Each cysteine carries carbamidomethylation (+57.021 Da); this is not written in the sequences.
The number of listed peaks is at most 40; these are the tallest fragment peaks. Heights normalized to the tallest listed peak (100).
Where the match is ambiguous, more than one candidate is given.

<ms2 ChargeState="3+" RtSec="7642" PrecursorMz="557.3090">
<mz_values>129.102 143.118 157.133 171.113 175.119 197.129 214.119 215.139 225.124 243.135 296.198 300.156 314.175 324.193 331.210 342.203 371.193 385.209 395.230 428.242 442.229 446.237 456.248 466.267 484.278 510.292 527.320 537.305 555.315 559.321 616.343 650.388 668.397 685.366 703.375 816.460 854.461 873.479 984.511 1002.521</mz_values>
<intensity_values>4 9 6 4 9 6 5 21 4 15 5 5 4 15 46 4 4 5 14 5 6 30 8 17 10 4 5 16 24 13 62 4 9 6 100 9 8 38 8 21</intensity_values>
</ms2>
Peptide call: ELVAAAIEGLSGIDGVR (99%)
Modified residues: none
Molecular formula: C72H124N20O25
Precursor mass error: +0.3 ppm
Explained intensity: 93%
Bonds covered: 13 of 16
Source protein: Probable cysteine desulfurase (csd, P9WQ69)
Residues: 314-330
Precursor neutral mass: 1668.905 Da
Annotated peaks:
internal-VA-CO 143.118
internal-VA 171.113
y1 175.119
internal-AAA 214.119
a2 215.139
b2-H2O 225.124
b2 243.135
internal-IEG 300.156
b3-H2O 324.193
y3 331.210
b3 342.203
internal-AIEG 371.193
internal-AAIE 385.209
b4-H2O 395.230
y9-H2O++ 428.242
y4 446.237
b5-H2O 466.267
b5 484.278
a6 527.320
b6-H2O 537.305
b6 555.315
y5 559.321
y6 616.343
b7-H2O 650.388
b7 668.397
y7-H2O 685.366
y7 703.375
y8 816.460
b9 854.461
y9 873.479
y10-H2O 984.511
y10 1002.521

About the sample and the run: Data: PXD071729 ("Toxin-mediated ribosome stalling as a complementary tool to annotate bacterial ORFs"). Sampled organism(s): Mycobacterium tuberculosis H37Rv. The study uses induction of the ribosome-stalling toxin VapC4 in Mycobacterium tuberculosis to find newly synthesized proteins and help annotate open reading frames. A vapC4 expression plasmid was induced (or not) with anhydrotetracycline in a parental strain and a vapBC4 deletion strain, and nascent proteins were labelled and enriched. The protease here was trypsin. Recorded on Orbitrap Eclipse.